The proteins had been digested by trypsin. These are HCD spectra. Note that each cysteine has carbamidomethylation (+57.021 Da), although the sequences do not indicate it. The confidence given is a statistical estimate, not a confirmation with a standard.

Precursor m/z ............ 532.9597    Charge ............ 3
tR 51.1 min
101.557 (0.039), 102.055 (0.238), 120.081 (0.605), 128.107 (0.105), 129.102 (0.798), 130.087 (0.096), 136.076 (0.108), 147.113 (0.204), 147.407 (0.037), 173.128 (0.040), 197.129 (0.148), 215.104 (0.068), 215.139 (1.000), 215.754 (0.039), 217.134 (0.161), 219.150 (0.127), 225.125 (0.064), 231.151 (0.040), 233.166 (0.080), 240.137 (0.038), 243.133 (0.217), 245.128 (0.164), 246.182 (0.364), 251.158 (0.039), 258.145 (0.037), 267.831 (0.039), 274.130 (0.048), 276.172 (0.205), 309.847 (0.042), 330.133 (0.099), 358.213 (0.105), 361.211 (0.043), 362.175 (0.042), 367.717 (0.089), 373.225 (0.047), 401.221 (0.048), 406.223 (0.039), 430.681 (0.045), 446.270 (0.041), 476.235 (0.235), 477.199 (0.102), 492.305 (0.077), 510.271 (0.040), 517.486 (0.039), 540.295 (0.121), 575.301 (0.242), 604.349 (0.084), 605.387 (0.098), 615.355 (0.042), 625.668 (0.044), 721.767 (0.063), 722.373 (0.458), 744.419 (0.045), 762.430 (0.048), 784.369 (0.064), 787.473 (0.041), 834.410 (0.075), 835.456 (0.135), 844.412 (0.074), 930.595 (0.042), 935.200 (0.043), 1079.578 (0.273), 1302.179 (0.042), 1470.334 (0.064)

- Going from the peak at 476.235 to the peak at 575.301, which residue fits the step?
  Gap 99.066: valine (V), residue mass 99.068.

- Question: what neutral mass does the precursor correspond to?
  The neutral mass is 1595.857 Da, from (m/z − 1.00728) × 3.

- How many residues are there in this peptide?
  13 residues long.

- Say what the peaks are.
  - y1 +K, 147.113
- y2 +V, 246.182
- y3 +D, 361.211
- y4 +D, 476.235
- y5 +V, 575.301
- y6 +F, 722.373
- y7 +I, 835.456
- y9 +PF, 1079.578
- y9++, 540.295
- y10++ +K, 604.349
- b2 +[Acetyl]-SI, 243.133
- b5 +FKP, 615.355
- b6 +F, 762.430
- y1-H2O, 129.102
- y1-NH3, 130.087
- b2-H2O, 225.125
- b6-H2O, 744.419
- a1, 102.055
- a2, 215.139
- int. VD, 215.104
- int. PF-CO, 217.134
- int. PF, 245.128
- int. FK, 276.172
- int. PFI, 358.213
- int. FKP, 373.225
- int. FVDD, 477.199
- imm F, 120.081

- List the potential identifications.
  [Acetyl]-SIFKPFIFVDDVK
Probability: 0.99

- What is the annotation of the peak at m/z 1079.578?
  Identity of m/z 1079.578: y9 - the last 9 residues (PFIFVDDVK), charge 1+.

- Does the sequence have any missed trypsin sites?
  No, none.

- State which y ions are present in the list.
  y1, y2, y3, y4, y5, y6, y7, y9 and y10.

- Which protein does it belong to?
  Secernin-1 (SCRN1, Q12765), residues 303 to 315.